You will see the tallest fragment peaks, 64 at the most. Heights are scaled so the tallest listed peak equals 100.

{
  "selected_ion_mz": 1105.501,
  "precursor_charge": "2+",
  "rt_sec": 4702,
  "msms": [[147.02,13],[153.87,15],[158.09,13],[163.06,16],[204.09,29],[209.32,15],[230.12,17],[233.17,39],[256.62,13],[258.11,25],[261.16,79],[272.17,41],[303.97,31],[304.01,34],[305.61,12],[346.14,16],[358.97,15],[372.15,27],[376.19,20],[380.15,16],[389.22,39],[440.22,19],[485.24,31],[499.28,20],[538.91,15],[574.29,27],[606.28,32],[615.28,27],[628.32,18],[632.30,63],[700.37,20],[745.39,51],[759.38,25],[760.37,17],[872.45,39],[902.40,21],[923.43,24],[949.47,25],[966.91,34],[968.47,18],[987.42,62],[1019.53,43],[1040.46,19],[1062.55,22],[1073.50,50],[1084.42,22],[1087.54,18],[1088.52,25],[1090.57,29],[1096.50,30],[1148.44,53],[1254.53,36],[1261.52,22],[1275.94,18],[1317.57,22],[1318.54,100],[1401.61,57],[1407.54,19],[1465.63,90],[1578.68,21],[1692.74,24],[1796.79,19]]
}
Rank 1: none found
Precursor neutral mass: 2208.987 Da

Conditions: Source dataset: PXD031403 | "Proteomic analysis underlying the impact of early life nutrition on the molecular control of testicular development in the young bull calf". The biological material was derived from Bos taurus. Experimental condition: material: testes parenchyma. Digested with trypsin. Precursors were fragmented using HCD; instrument: Q Exactive.